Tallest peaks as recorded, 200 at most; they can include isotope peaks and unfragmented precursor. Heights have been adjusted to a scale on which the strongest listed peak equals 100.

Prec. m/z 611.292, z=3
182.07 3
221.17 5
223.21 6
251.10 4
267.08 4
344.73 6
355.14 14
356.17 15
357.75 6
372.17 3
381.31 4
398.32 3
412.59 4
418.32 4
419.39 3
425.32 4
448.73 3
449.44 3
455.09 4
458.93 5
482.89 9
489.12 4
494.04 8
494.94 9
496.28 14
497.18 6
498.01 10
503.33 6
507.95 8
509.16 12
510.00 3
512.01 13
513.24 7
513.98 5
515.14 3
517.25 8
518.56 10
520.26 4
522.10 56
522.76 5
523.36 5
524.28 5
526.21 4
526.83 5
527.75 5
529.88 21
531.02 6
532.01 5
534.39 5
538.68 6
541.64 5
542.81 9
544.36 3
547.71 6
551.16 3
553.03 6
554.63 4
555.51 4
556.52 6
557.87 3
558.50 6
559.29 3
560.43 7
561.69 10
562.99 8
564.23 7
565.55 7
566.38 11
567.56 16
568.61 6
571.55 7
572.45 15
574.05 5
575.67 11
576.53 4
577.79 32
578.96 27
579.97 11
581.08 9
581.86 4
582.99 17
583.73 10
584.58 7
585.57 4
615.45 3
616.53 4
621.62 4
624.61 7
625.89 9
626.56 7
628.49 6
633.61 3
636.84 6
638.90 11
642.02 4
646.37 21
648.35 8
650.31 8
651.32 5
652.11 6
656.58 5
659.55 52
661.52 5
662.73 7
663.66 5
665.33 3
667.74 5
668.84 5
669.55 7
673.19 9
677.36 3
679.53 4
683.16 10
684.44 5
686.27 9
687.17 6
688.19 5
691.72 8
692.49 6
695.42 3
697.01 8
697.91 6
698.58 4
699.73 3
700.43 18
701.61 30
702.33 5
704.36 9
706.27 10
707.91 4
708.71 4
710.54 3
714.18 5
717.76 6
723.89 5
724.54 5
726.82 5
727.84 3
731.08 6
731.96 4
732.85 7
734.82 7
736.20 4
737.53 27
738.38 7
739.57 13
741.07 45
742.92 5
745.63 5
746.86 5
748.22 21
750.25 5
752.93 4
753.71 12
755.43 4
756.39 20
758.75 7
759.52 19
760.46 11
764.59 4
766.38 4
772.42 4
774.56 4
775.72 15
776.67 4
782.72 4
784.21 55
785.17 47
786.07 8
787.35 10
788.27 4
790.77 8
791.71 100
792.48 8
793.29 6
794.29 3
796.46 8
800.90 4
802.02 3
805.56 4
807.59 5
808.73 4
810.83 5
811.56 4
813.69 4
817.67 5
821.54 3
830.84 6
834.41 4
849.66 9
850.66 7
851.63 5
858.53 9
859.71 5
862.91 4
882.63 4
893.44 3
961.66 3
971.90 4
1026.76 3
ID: SYTYSGDAHLGLAASYR
Chance of being right: 99%
Lower-ranked matches: none found
Mods: none
Molecular formula: C81H118N22O27
Share of listed intensity explained: 21%
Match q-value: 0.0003
Precursor neutral mass: 1830.854 Da
Annotation: 482.89 is b(9)-H2O 2+, 496.28 is y(4), 497.18 is y(4) isotope, 529.88 is y(10) 2+, 567.56 is y(5), 568.61 is y(5) isotope, 659.55 is y(13) 2+ or b(6), 704.36 is b(14) 2+, 737.53 is y(7), 738.38 is y(7) isotope, 741.07 is y(14) 2+, 748.22 is b(15) 2+, 756.39 is b(7)-H2O, 791.71 is y(15) 2+

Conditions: Material from Haloferax volcanii was analysed. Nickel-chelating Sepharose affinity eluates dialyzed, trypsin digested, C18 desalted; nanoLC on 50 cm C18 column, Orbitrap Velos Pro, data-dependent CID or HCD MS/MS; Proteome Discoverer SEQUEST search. Sample details: material: cytoplasmic extract, nickel affinity eluate; extract: His6-tag co-affinity isolation, tryptic digest. The enzyme used for digestion was trypsin. Spectra were recorded on LTQ Orbitrap Velos using CID fragmentation. Expect fragment mass errors of up to 0.5 m/z.